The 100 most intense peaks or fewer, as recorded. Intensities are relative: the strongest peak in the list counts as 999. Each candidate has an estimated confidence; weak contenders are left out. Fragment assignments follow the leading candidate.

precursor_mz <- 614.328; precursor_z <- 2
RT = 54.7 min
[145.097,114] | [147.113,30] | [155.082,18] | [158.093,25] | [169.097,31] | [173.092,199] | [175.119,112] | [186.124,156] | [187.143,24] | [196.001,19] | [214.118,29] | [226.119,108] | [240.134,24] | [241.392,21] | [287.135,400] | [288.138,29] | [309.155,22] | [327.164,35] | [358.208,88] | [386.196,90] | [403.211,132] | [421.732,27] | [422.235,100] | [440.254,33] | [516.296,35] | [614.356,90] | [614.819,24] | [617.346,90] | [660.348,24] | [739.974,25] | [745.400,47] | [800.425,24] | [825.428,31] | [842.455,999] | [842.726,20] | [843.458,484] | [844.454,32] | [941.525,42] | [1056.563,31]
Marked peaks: 175.119 y1, 403.211 y3, 516.296 y4, 617.346 y5, 745.400 y6, 842.455 y7, 421.732 y7 2+, 941.525 y8, 173.092 b2, 287.135 b3, 158.093 y1-NH3, 825.428 y7-NH3, 155.082 b2-H2O, 145.097 a2, 186.124 int(NV-CO), 214.118 int(NV), 226.119 int(PQ), 309.155 int(PQT-H2O), 327.164 int(PQT), 440.254 int(PQTL), 288.138 b3 isotope, 843.458 y7 isotope
What it could be:
1. TANVPQTLPMR, confident, 99%
PTMs: none
Elemental formula: C52H90N16O16S
Calculated monoisotopic mass: 1226.6441 Da
Intensity explained: 82%
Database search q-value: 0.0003
Observed mass: 1226.641 Da

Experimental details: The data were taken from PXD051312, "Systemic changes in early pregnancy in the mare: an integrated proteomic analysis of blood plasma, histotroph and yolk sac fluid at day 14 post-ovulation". The material is from Equus caballus. Digestion of the proteins employed trypsin. The spectra were recorded with HCD fragmentation.